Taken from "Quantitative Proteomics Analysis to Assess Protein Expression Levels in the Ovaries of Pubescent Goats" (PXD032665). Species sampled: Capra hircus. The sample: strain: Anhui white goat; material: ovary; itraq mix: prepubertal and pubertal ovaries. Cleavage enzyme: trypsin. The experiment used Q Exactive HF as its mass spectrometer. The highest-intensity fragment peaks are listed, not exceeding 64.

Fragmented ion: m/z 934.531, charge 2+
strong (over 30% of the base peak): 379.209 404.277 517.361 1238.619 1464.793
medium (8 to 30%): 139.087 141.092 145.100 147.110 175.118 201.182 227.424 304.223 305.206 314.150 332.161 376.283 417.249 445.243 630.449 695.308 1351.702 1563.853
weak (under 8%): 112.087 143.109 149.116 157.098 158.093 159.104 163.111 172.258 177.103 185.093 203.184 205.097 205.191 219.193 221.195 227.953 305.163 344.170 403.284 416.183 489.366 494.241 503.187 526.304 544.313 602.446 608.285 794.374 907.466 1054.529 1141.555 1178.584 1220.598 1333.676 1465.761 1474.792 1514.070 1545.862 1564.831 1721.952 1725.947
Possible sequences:
  (itraq8)-VILPSFLVSGGDGFR, probability 0.99
PTMs: an iTRAQ 8-plex tag on the N-terminus | Elemental formula: C80[13C]7H138N21[15N]O23 | Calculated monoisotopic mass: 1867.0510 Da | Bonds covered: 12 of 14 | Measured neutral mass: 1867.047 Da | Order taken from the database: G13-F14
Matched peaks: 112.087 [immonium R-17] | 157.098 [internal PS-28] | 158.093 [y1-17] | 175.118 [y1] | 177.103 [internal GF-28] | 185.093 [internal PS] | 205.097 [internal GF] | 305.163 [y2-17] | 314.150 [internal PSF-18] | 332.161 [internal PSF] | 376.283 [a1] | 379.209 [y3] | 404.277 [b1] | 445.243 [internal LPSF] | 489.366 [a2] | 494.241 [y4] | 517.361 [b2] | 544.313 [internal PSFLV] | 602.446 [a3] | 608.285 [y6] | 630.449 [b3] | 695.308 [y7] | 794.374 [y8] | 907.466 [y9] | 1054.529 [y10] | 1141.555 [y11] | 1220.598 [y12-18] | 1238.619 [y12] | 1333.676 [y13-18] | 1351.702 [y13] | 1464.793 [y14]